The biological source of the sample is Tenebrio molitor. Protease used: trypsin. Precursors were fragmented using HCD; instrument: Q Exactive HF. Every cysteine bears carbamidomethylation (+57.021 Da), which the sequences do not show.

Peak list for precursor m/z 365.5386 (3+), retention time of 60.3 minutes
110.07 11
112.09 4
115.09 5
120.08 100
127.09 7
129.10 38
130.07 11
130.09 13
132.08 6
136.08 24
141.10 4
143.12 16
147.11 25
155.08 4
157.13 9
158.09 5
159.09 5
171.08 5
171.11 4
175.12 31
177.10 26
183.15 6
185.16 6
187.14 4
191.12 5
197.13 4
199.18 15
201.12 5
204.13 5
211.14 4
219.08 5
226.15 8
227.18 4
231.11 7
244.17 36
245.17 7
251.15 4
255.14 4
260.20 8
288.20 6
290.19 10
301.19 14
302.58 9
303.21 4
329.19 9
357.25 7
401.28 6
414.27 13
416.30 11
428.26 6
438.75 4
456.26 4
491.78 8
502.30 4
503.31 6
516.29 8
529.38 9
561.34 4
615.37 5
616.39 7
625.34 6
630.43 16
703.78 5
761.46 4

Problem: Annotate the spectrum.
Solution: 175.12 y1 +R | 303.21 y2 +K | 416.30 y3 +L | 529.38 y4 +L | 630.43 y5 +T | 761.46 y6 +M | 438.75 y7^2 +D | 158.09 y1-NH3 | 191.12 a2 | 112.09 immonium R-NH3 | 120.08 immonium F

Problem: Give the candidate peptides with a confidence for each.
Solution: FADMTLLKR (99%)

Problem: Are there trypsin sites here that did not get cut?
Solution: n = 1; after K8.

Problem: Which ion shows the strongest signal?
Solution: m/z 120.08 is immonium F: the immonium ion of phenylalanine.